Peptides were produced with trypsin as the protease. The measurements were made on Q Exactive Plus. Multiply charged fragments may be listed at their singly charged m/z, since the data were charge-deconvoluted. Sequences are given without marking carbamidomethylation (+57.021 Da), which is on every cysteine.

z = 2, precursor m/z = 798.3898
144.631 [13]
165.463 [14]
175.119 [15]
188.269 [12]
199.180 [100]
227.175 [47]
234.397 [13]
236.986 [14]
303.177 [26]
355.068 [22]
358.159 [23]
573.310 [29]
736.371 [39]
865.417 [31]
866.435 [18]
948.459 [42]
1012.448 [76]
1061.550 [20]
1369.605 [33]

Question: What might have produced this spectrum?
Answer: IIEDIM[+15.9949]EYGNVQR
Probability correct: 0.99

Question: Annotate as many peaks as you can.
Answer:
m/z 175.12: y1
m/z 303.18: y2
m/z 573.31: y5
m/z 736.37: y6
m/z 865.42: y7
m/z 1012.45: y8
m/z 1369.61: y11
m/z 227.18: b2
m/z 948.46: y8-CH4SO
m/z 199.18: a2
m/z 358.16: int. IED